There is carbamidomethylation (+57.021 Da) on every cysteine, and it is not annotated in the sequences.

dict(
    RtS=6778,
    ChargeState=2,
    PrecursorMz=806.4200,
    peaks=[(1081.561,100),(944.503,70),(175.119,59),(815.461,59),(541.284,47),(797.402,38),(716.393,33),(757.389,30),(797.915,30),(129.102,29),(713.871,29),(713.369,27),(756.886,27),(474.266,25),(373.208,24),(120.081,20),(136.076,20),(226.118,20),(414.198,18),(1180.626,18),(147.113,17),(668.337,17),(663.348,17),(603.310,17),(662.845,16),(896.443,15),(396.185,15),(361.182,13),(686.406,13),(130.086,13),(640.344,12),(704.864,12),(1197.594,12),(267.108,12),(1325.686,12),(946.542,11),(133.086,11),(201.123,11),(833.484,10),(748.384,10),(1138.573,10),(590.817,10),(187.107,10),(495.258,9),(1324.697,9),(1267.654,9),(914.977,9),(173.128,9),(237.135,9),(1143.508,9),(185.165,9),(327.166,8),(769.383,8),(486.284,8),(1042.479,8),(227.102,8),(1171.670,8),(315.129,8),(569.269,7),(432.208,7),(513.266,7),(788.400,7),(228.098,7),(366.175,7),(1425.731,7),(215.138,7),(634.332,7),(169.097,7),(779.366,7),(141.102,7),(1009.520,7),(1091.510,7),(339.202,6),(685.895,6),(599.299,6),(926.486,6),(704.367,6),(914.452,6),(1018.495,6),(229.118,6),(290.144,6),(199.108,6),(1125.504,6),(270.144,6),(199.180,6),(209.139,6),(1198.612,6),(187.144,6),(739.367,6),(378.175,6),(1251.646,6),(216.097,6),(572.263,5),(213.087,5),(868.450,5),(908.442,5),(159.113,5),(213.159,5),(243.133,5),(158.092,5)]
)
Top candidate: VSTGSVHEVLELADR
Estimated confidence: high, 99%
Theoretical neutral mass: 1610.8264 Da
Precursor mass error: -0.6 ppm
Cleavages seen: 14 of 14
From protein: Kelch-like protein 11 (KLHL11, Q9NVR0)
Protein positions: 168-182
Measured neutral mass: 1610.825 Da
Order taken from the database: none
Ions assigned:
- 158.092: y1-NH3
- 159.113: a2
- 169.097: b2-H2O
- 175.119: y1
- 185.165: internal-VL-CO
- 187.107: b2
- 201.123: internal-EV-CO
- 209.139: internal-VH-CO
- 213.159: internal-VL
- 215.138: internal-LE-CO
- 229.118: internal-EV
- 237.135: internal-VH
- 243.133: internal-LE
- 267.108: internal-HE
- 270.144: b3-H2O
- 290.144: y2
- 327.166: b4-H2O
- 361.182: y3
- 366.175: internal-VHE
- 414.198: b5-H2O
- 432.208: b5
- 474.266: y4
- 513.266: b6-H2O
- 541.284: y9++
- 590.817: y10++
- 603.310: y5
- 634.332: y11++
- 640.344: a7
- 662.845: y12++
- 663.348: y12++ iso1
- 668.337: b7
- 704.367: y13-H2O++
- 713.369: y13++
- 713.871: y13++ iso1
- 716.393: y6
- 756.886: y14++
- 757.389: y14++ iso1
- 779.366: b8-H2O
- 815.461: y7
- 868.450: a9
- 896.443: b9
- 926.486: y8-H2O
- 944.503: y8
- 1009.520: b10
- 1081.561: y9
- 1138.573: b11
- 1180.626: y10
- 1251.646: b12
- 1267.654: y11
- 1425.731: y13

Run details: Source species: Homo sapiens. The sample: run type: fraction series; strain: HEK293; material: cells; dose: 250 µg peptide; fraction: 03. Protease for the digest: trypsin. Fragmentation was done with HCD.